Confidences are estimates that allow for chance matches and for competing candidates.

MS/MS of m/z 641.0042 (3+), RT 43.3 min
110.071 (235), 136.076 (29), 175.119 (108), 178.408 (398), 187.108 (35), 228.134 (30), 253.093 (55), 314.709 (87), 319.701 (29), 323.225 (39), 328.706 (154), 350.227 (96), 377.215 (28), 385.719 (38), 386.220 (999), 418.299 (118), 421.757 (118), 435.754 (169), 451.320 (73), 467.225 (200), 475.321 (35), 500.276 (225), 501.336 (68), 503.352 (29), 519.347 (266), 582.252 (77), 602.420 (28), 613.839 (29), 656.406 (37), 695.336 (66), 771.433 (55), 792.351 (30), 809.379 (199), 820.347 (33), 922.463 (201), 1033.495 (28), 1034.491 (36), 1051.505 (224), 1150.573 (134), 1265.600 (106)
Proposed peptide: [TMTpro]-LTHDVELNLDYER, probability 99%
Mods: a TMTpro tag on the N-terminus
Formula: C78[13C]7H134N20[15N]2O28
Intensity explained: 80%
Cleavages seen: 11 of 12
Protein: Transferrin receptor protein 1 (TFRC, P02786)
Species: Homo sapiens
Ions assigned: [(110.071, "imm(H)"), (136.076, "imm(Y)"), (175.119, "y1"), (228.134, "int(LN)"), (253.093, "int(HD)"), (319.701, "b3-H2O++"), (328.706, "b3++"), (377.215, "b4-H2O++"), (386.220, "b4++"), (418.299, "b1"), (435.754, "b5++"), (467.225, "y3"), (500.276, "b6++"), (501.336, "b2-H2O"), (519.347, "b2"), (582.252, "y4"), (613.839, "b8++"), (656.406, "b3"), (695.336, "y5"), (771.433, "b4"), (792.351, "y6-NH3"), (809.379, "y6"), (922.463, "y7"), (1033.495, "y8-H2O"), (1034.491, "y8-H2O isotope"), (1051.505, "y8"), (1150.573, "y9"), (1265.600, "y10")]

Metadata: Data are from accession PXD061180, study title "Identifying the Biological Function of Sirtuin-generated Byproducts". The sample derives from Homo sapiens. Conditions of this sample: strain: HCT116; material: cell lysate; extract: soluble fraction after 48-58 °C heat gradient; multiplexed treatments: water control, O-acetyl-ADP-ribose, ADP-ribose, nicotinamide, NAD, AMP (1 mM each). Proteins were proteolysed with trypsin. These are HCD spectra acquired on Orbitrap Fusion Lumos.